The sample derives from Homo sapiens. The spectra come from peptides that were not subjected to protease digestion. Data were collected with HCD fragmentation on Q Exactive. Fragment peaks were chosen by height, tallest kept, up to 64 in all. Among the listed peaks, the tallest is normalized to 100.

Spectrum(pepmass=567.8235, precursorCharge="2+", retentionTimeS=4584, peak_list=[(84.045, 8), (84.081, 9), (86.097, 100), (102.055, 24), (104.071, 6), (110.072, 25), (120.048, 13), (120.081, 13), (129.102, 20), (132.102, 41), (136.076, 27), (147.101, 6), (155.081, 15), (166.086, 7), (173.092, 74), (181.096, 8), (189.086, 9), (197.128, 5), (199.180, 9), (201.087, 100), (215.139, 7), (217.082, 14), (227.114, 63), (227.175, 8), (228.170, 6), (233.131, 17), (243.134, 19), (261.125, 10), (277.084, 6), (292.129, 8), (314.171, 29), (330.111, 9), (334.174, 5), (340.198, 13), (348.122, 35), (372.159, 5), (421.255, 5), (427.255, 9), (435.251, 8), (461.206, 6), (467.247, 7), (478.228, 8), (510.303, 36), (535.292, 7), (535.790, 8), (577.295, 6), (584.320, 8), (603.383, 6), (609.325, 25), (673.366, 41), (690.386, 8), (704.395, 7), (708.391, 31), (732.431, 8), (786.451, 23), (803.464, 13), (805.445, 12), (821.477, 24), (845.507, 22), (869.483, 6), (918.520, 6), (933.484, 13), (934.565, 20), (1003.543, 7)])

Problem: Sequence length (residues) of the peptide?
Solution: A total of 10 residues.

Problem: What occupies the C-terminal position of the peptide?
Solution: Leucine or isoleucine, L/I.

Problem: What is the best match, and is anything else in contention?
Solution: AELLVKGYEI
Confidence: 99%
Lower-ranked matches: none

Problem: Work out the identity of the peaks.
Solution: Imm-E-H2O 84.045; Imm-K-NH3 84.081; Imm-L/I 86.097; Imm-E 102.055; y1 132.102; Imm-Y 136.076; a2 173.092; internal LL-CO 199.180; b2 201.087; internal LL 227.175; internal VK 228.170; y2-H2O 243.134; b3 314.171; b4 427.255; internal KGYE 478.228; y5 609.325; y6-H2O 690.386; y6 708.391; y7-H2O 803.464; y7 821.477; y8 934.565; b9 1003.543
Probably co-isolated: AEM[Oxidation]LYGLIHA (2+, m/z 567.29): y2 227.114; y3 340.198; b3 348.122; b4 461.206; y5 510.303; y6 673.366; y7 786.451; y8 933.484